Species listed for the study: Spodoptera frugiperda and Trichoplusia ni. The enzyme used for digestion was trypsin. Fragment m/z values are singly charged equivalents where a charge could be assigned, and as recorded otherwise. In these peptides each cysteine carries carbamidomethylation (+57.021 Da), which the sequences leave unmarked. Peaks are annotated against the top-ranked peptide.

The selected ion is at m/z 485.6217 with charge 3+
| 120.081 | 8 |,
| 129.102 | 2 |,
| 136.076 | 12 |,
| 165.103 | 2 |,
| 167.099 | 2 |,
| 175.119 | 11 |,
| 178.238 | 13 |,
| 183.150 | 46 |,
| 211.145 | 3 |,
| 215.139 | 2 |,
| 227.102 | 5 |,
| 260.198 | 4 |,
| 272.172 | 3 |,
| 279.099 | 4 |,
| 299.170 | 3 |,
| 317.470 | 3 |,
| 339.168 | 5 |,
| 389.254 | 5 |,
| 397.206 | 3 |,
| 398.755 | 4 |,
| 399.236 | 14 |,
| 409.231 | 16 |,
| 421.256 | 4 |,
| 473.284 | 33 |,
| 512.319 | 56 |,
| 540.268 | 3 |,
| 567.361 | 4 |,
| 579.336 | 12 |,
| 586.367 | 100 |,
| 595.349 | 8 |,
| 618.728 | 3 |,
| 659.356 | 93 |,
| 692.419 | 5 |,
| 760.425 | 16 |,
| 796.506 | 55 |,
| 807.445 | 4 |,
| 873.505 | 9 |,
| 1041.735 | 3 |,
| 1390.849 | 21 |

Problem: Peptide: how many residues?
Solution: Number of residues: 12.

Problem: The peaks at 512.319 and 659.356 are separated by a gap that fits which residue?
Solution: For a gap of 147.037, the match is methionine (M) with oxidation, with residue mass 147.035.

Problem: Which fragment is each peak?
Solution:
mz,ion
175.119,y1
473.284,y4
586.367,y5
796.506,y7
398.755,y7++
399.236,b3
512.319,b4
659.356,b5
183.150,int PI-CO
211.145,int PI
299.170,int LGQ

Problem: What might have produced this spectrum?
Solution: RLELM[+15.9949]PILGQLR (very high)

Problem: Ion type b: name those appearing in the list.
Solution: b3, b4 and b5.